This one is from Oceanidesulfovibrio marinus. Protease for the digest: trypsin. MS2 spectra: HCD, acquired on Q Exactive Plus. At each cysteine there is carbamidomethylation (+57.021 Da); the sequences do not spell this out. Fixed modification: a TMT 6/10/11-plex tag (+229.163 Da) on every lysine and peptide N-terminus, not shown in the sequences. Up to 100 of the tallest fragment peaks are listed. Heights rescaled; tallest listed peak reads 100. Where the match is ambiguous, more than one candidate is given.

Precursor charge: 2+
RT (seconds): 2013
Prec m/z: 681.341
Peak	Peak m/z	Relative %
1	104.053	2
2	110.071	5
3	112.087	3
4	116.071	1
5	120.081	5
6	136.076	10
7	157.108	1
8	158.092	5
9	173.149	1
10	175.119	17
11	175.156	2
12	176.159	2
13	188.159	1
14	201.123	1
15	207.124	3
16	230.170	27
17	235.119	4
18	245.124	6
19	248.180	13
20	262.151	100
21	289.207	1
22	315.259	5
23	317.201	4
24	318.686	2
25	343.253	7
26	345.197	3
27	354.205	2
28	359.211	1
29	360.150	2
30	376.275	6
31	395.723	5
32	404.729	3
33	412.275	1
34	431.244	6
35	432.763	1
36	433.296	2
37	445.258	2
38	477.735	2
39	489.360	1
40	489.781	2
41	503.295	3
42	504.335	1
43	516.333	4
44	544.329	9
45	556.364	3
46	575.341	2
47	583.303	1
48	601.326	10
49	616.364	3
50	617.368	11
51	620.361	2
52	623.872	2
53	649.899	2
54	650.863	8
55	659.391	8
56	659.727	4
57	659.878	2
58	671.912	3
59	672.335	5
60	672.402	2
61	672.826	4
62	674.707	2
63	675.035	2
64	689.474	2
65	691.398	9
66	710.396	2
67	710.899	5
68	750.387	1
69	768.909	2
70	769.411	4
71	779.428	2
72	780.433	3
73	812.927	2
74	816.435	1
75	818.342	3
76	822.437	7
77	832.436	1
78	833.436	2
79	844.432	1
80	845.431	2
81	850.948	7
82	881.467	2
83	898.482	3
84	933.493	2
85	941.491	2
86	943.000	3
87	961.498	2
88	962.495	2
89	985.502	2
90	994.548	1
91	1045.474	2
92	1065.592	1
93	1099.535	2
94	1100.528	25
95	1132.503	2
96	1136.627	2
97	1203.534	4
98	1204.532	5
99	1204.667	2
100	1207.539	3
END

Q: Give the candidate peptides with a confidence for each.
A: SNIFMYDSR
Match confidence: 0.99

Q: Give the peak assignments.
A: 104.053 = immonium M, 112.087 = immonium R-NH3, 120.081 = immonium F, 136.076 = immonium Y, 157.108 = y1-H2O, 158.092 = y1-NH3, 175.119 = y1, 230.170 = whole tag, 245.124 = y2-NH3, 262.151 = y2, 289.207 = a1, 317.201 = b1, 360.150 = y3-NH3, 431.244 = b2, 516.333 = a3, 544.329 = b3, 672.335 = precursor-H2O++, 672.826 = precursor-NH3++, 691.398 = b4, 818.342 = y6, 822.437 = b5, 985.502 = b6, 1045.474 = y8, 1100.528 = b7

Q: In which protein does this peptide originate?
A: Malate dehydrogenase (E8L03_13895, A0ABX6NIA6), residues 214 to 222 (other genes whose proteins hold it: 1).